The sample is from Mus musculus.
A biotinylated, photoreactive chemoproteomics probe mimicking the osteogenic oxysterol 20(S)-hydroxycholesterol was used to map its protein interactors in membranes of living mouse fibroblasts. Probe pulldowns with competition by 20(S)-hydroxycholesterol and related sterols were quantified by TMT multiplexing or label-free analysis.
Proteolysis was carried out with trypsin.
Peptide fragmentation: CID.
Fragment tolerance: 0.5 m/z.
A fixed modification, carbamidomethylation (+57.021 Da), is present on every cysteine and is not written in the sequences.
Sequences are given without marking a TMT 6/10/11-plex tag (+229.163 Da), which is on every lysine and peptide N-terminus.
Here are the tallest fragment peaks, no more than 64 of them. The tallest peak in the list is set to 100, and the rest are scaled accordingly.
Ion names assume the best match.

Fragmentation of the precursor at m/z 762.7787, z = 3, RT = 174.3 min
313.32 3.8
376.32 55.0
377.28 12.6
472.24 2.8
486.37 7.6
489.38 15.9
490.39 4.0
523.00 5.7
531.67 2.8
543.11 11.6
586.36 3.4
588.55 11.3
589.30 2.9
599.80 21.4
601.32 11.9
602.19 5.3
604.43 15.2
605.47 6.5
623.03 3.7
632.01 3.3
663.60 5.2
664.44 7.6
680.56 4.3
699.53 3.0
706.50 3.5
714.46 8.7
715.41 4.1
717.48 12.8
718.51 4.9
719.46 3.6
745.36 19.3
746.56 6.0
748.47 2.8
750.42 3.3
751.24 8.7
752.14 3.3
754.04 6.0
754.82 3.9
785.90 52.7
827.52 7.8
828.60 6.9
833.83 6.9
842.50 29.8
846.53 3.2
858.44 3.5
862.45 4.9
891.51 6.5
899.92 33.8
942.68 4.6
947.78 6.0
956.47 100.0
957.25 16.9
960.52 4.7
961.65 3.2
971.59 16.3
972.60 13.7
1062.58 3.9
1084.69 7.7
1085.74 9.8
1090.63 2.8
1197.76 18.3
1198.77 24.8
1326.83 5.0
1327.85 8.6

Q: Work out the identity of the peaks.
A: y1 (376.32), y1 iso1 (377.28), y2 (489.38), y2 iso1 (490.39), b8^2 (543.11), y3-18 (586.36), b9^2 (599.80), y3 (604.43), y3 iso1 (605.47), y4-18 (699.53), y4 (717.48), y4 iso1 (718.51), b5 (745.36), b5 iso1 (746.56), b12^2 (785.90), y5 (846.53), b6 (858.44), b14^2 (899.92), b15^2 (956.47), y6 (960.52), y6 iso1 (961.65), b7 (971.59), b8 (1084.69), b9 (1197.76), b10 (1326.83)

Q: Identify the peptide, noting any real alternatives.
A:
#1 VTAEDLILIENELDIK (0.99)